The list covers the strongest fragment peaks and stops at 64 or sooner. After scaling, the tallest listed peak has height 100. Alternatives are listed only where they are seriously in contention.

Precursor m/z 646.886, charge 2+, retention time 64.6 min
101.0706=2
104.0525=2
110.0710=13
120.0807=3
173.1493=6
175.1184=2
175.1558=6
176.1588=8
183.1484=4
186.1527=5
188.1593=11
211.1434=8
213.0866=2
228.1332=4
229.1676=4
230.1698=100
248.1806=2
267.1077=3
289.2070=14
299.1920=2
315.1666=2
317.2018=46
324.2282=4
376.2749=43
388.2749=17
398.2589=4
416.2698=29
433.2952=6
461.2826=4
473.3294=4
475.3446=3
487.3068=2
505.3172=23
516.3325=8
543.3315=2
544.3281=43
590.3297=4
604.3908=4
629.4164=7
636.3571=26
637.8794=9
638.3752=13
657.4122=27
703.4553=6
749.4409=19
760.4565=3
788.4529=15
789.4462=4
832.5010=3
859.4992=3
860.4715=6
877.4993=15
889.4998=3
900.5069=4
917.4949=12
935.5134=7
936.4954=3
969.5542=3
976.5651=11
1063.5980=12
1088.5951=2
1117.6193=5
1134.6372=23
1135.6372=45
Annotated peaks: 376.2749 -> y1+ | 505.3172 -> y2+ | 636.3571 -> y3+ | 749.4409 -> y4+ | 877.4993 -> y5+ | 976.5651 -> y6+ | 317.2018 -> b1+ | 416.2698 -> b2+ | 544.3281 -> b3+ | 657.4122 -> b4+ | 788.4529 -> b5+ | 917.4949 -> b6+ | 487.3068 -> y2-H2O+ | 860.4715 -> y5-NH3+ | 398.2589 -> b2-H2O+ | 289.2070 -> a1+ | 388.2749 -> a2+ | 516.3325 -> a3+ | 629.4164 -> a4+ | 760.4565 -> a5+ | 889.4998 -> a6+ | 637.8794 -> precursor-H2O++ | 638.3752 -> precursor-NH3++ | 228.1332 -> internal VQ | 101.0706 -> imm Q | 104.0525 -> imm M | 230.1698 -> intact tag
Putative peptide: (+229.16)-SVQLMEK(+229.16) (confidence 0.99)
Mods: a TMT 6/10/11-plex tag on the N-terminus and a TMT 6/10/11-plex tag on K7; Calculated mass: 1291.7576 Da; Share of listed intensity explained: 68%; Bonds covered: 6 of 6; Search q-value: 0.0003; Precursor neutral mass: 1291.757 Da; Order not fixed by the main ion series: none

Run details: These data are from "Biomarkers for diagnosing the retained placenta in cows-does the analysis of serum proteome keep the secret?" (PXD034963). Sample from Bos taurus. The protease used was trypsin. Spectrometer: Q Exactive.